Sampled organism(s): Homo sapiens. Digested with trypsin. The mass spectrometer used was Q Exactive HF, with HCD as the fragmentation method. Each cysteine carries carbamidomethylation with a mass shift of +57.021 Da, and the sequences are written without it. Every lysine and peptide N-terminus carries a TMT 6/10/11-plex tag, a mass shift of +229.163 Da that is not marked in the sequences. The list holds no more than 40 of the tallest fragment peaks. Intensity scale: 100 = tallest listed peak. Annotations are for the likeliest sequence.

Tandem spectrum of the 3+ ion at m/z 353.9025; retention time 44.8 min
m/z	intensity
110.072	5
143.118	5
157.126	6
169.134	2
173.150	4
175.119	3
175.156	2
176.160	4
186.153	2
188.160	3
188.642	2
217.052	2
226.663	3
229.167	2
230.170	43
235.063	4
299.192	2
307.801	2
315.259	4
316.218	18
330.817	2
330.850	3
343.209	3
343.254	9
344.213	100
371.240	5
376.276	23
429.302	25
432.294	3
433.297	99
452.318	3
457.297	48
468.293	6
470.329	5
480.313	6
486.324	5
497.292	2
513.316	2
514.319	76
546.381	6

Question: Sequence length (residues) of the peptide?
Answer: It contains 7 residues.

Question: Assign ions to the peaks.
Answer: y1 +K (376.276) | y1++ (188.642) | y2 +G (433.297) | y3 +L (546.381) | b3 +AVG (457.297) | b4 +G (514.319) | a3 (429.302) | a4 (486.324) | cleaved tag (230.170)

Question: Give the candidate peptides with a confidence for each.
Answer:
* AVGGLGK (confidence 85%)

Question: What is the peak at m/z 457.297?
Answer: The peak at m/z 457.297 belongs to b3, i.e. the first 3 residues (AVG), charge 1+.

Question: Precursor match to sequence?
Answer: The calculated m/z comes out at 353.9024, for an error of +0.3 ppm.

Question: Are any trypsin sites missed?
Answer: No.